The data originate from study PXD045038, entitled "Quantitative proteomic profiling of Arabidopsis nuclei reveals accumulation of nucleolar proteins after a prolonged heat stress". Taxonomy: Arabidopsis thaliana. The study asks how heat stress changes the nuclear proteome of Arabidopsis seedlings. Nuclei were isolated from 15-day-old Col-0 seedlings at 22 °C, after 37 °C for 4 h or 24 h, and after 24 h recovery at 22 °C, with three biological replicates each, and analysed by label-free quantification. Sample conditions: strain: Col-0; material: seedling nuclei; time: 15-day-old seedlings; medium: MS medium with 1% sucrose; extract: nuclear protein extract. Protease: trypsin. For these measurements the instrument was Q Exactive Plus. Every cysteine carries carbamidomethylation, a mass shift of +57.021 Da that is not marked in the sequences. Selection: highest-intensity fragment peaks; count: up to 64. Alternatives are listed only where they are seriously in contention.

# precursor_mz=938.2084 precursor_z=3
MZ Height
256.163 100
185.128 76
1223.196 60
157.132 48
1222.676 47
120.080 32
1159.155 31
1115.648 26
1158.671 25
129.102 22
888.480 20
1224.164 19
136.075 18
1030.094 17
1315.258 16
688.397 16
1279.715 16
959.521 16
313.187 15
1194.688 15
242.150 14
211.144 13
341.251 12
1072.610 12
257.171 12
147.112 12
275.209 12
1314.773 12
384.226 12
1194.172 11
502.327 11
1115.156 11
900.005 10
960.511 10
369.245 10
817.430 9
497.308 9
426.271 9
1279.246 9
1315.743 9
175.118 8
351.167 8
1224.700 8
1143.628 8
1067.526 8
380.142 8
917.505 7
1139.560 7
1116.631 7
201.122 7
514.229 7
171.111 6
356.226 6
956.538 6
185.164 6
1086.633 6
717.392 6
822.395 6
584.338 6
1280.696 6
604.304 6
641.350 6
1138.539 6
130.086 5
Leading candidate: ALALGASGIFIGRPVVFALAAEGEAGVKK (prob. 0.99)
Modifications: none; Molecular formula: C130H214N34O35; Calculated monoisotopic mass: 2811.6011 Da; Precursor mass error: +0.8 ppm; Bond coverage: 19 of 28; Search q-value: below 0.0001; Neutral mass: 2811.603 Da
Ion assignments:
y1 147.112
y2 275.209
y5 502.327
y7 688.397
y8 817.430
y9 888.480
y10 959.521
y11 1072.610
y12 1143.628
y18(2+) 900.005
y19(2+) 956.538
y20(2+) 1030.094
y21(2+) 1086.633
y22(2+) 1115.156
y23(2+) 1158.671
y24(2+) 1194.172
y25(2+) 1222.676
y26(2+) 1279.246
y27(2+) 1314.773
b2 185.128
b3 256.163
b4 369.245
b5 426.271
b6 497.308
b7 584.338
b8 641.350
y1-18 129.102
y1-17 130.086
a2 157.132
a4 341.251
int LG 171.111
int ALG 242.150
int ALGA 313.187
int AGVK 356.226
imm. F 120.080
y22(2+) 13C 1115.648